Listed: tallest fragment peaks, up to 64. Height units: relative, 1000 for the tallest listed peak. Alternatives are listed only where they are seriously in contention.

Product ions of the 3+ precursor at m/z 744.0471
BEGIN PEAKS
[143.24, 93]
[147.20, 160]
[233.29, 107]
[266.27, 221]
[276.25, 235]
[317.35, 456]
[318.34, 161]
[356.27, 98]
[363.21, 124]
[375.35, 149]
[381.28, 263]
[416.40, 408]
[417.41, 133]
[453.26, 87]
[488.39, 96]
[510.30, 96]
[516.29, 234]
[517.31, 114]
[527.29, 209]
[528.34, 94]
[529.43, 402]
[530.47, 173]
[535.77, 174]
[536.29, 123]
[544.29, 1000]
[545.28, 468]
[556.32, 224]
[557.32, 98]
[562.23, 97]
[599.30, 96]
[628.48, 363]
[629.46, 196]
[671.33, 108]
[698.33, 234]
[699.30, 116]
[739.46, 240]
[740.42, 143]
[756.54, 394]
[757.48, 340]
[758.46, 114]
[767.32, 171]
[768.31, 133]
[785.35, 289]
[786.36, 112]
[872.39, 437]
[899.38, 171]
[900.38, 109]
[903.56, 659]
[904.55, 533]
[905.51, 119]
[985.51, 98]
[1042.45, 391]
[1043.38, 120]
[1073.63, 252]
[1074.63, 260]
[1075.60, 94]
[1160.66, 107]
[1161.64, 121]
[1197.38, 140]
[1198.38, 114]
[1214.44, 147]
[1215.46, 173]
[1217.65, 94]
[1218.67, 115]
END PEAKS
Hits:
- HQDYPGSNNGSGLFQVLVGLK	0.99
Calculated monoisotopic mass: 2229.1178 Da; Mass error: +0.7 ppm; Cleavages seen: 17 of 20; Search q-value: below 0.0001; Protein's organism: Trichodesmium erythraeum; Residues whose order the peaks leave open: H1-Q2, P5-G6, G19-L20
Identified fragments:
BEGIN PEAKS
[143.24, 93] <unassigned>
[147.20, 160] <y1>
[233.29, 107] <unassigned>
[266.27, 221] <b2>
[276.25, 235] <unassigned>
[317.35, 456] <y3>
[318.34, 161] <unassigned>
[356.27, 98] <unassigned>
[363.21, 124] <b3-H2O>
[375.35, 149] <unassigned>
[381.28, 263] <b3>
[416.40, 408] <y4>
[417.41, 133] <y4 13C>
[453.26, 87] <unassigned>
[488.39, 96] <unassigned>
[510.30, 96] <unassigned>
[516.29, 234] <a4>
[517.31, 114] <unassigned>
[527.29, 209] <unassigned>
[528.34, 94] <unassigned>
[529.43, 402] <y5>
[530.47, 173] <y5 13C>
[535.77, 174] <b10 2+>
[536.29, 123] <unassigned>
[544.29, 1000] <b4>
[545.28, 468] <b4 13C>
[556.32, 224] <unassigned>
[557.32, 98] <unassigned>
[562.23, 97] <unassigned>
[599.30, 96] <unassigned>
[628.48, 363] <y6>
[629.46, 196] <y6 13C>
[671.33, 108] <unassigned>
[698.33, 234] <b6>
[699.30, 116] <b6 13C>
[739.46, 240] <unassigned>
[740.42, 143] <unassigned>
[756.54, 394] <y7>
[757.48, 340] <unassigned>
[758.46, 114] <unassigned>
[767.32, 171] <b7-H2O or y15 2+>
[768.31, 133] <unassigned>
[785.35, 289] <b7>
[786.36, 112] <b7 13C>
[872.39, 437] <unassigned>
[899.38, 171] <b8>
[900.38, 109] <b8 13C>
[903.56, 659] <y8>
[904.55, 533] <unassigned>
[905.51, 119] <unassigned>
[985.51, 98] <a9>
[1042.45, 391] <b20 2+>
[1043.38, 120] <unassigned>
[1073.63, 252] <y10>
[1074.63, 260] <unassigned>
[1075.60, 94] <unassigned>
[1160.66, 107] <y11>
[1161.64, 121] <unassigned>
[1197.38, 140] <unassigned>
[1198.38, 114] <unassigned>
[1214.44, 147] <b12>
[1215.46, 173] <unassigned>
[1217.65, 94] <y12>
[1218.67, 115] <unassigned>
END PEAKS

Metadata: Sample organism: Trichodesmium erythraeum IMS101. Cleaved with trypsin. The data come from Orbitrap Fusion. Fragment tolerance: 0.5 m/z.